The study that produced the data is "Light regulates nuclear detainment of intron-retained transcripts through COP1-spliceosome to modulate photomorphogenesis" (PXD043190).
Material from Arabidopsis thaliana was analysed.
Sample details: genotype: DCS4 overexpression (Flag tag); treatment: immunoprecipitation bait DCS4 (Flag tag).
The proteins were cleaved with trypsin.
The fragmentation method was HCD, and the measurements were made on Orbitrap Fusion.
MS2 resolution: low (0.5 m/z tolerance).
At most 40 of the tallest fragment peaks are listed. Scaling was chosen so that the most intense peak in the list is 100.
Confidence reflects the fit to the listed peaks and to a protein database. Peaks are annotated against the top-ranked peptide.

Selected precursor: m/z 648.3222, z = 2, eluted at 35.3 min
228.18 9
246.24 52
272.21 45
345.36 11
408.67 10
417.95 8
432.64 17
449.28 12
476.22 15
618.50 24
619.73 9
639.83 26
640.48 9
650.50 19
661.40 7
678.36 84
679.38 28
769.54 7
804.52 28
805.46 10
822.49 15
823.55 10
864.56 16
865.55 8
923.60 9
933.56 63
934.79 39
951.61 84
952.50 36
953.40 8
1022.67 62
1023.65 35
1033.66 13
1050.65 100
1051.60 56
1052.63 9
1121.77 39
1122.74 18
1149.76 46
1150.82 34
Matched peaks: 246.24 = y2 +VK | 345.36 = y3 +V | 618.50 = y5 +WS | 449.28 = b3 +RYE | 678.36 = b5 +ND | 864.56 = b6 +W | 951.61 = b7 +S | 1050.65 = b8 +V | 1149.76 = b9 +V | 661.40 = b5-17 | 933.56 = b7-18 | 1033.66 = b8-17 | 650.50 = a5 | 923.60 = a7 | 679.38 = b5 13C | 865.55 = b6 13C | 952.50 = b7 13C | 1051.60 = b8 13C | 1150.82 = b9 13C
First choice: RYENDWSVVK
Chance of being right: 99%
Mods: none | Matched intensity: 62% | Bond coverage: 6 of 9 | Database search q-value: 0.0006 | Measured neutral mass: 1294.630 Da | Cleavage: one end was not made by the enzyme